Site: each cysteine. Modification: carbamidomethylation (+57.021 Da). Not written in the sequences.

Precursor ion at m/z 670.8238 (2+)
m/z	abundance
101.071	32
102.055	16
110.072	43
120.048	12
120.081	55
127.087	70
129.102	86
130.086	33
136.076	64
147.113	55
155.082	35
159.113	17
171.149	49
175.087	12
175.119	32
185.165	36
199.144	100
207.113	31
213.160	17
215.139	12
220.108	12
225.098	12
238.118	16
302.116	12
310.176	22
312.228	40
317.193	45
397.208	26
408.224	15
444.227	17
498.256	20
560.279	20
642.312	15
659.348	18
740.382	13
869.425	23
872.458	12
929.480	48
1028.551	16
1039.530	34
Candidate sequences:
1. GPM(ox)GLEELTSYK [99%]
Error: +0.1 ppm
Share of listed intensity explained: 45%
Bond coverage: 9 of 11
From protein: Gamma-glutamyl phosphate reductase (proA, B6EIF2)
Location: 391-402
Species: Aliivibrio salmonicida
Neutral mass: 1339.633 Da
Residues whose order the peaks leave open: G4-L5, E7-L8
Ions assigned: 102.055 imm(E); 127.087 a2; 129.102 y1-H2O; 130.086 y1-NH3; 136.076 imm(Y); 147.113 y1; 155.082 b2; 238.118 b3-CH4SO; 302.116 b3; 310.176 y2; 397.208 y3; 408.224 b5-CH4SO; 498.256 y4; 642.312 y11 2+; 740.382 y6; 869.425 y7; 1039.530 y9

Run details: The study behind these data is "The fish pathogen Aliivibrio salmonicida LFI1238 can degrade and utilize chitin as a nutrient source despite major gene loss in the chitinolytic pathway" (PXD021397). Organism: Aliivibrio salmonicida LFI1238. Sample details: strain: LFI1238; medium: minimal medium with 1% beta-chitin as sole carbon source; time: mid-exponential phase. Proteolytic enzyme: trypsin. Fragmentation was carried out by HCD, with Q Exactive as the instrument.